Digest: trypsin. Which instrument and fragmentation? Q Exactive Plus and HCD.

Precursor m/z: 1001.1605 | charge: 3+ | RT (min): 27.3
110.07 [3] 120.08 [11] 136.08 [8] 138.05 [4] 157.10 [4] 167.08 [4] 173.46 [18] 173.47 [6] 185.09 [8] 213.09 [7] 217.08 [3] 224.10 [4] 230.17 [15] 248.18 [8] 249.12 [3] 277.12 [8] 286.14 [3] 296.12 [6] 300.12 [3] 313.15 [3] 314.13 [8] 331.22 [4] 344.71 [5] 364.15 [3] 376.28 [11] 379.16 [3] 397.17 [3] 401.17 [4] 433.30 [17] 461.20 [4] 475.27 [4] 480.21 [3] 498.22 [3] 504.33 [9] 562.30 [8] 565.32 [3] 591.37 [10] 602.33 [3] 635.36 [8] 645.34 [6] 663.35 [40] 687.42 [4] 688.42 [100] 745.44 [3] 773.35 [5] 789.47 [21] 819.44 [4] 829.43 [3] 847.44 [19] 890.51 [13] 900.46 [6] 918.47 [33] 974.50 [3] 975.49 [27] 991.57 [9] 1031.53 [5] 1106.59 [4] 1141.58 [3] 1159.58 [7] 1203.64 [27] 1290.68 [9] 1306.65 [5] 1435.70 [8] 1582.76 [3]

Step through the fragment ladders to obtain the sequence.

The neutral mass of the precursor (m/z 1001.1605, 3+) is 3000.460 Da.

The y ions, taken from the C-terminus, build up from water plus a proton (19.018):
y1 376.28: +357.26 = K(+229.16)
y2 433.30: +57.02 = G
y3 504.33: +71.03 = A
y4 591.37: +87.04 = S
y5 688.42: +97.05 = P
y6 789.47: +101.05 = T
y7 890.51: +101.04 = T
y8 991.57: +101.06 = T
y9 1106.59: +115.02 = D
y10 1203.64: +97.05 = P
y11 1290.68: +87.04 = S
Difference between MH+ and the last y ion: 1710.79 = a gap of unknown composition

b series, reading in from the N-terminus, initial value a proton (1.007):
b1 331.22: +330.21 = T with the terminal +229.16
b3 475.27: +144.05 = a mass that would fit G + S
b4 562.30: +87.03 = S
b5 663.35: +101.05 = T
b7 847.44: +184.09 = a mass that would fit P + S
b8 918.47: +71.03 = A
b9 975.49: +57.02 = G
b11 1159.58: +184.09 = a mass that would fit P + S
b12 1306.65: +147.07 = F
b13 1435.70: +129.05 = E
b14 1582.76: +147.06 = F

The complement of y 1290.68 lies 129.03 from b 1582.76: E

Partial sequence: (tmt)-T[144.05 Da]ST[184.09 Da]AG[184.09 Da]FEFESPDTTTPSAGK(tmt).

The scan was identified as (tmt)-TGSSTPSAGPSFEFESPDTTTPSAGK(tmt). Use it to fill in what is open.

144.05 = GS (calculated 144.053)
184.09 = PS (calculated 184.085)
184.09 = PS (calculated 184.085)
Peptide mass: 3000.461 Da (calculated).

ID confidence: near certain
Matched peaks: y1 +K(tmt) 376.28, y2 +G 433.30, y3 +A 504.33, y4 +S 591.37, y5 +P 688.42, y5^2+ 344.71, y6 +T 789.47, y7 +T 890.51, y8 +T 991.57, y9 +D 1106.59, y10 +P 1203.64, y10^2+ 602.33, y11 +S 1290.68, b1 +(tmt)-T 331.22, b3 +GS 475.27, b4 +S 562.30, b5 +T 663.35, b7 +PS 847.44, b8 +A 918.47, b9 +G 975.49, b11 +PS 1159.58, b12 +F 1306.65, b13 +E 1435.70, b14 +F 1582.76, b5-18 645.34, b7-18 829.43, b8-18 900.46, b11-18 1141.58, a5 635.36, a7 819.44, PS-28 internal 157.10, PS-18 internal 167.08, PS internal 185.09, PD internal 213.09, ES internal 217.08, FE-28 internal 249.12, FE internal 277.12, STP internal 286.14, ESP-18 internal 296.12, SPD internal 300.12, PSAG internal 313.15, ESP internal 314.13, SFE internal 364.15, SPDT internal 401.17, PSFE internal 461.20, Imm-F 120.08, whole tag 230.17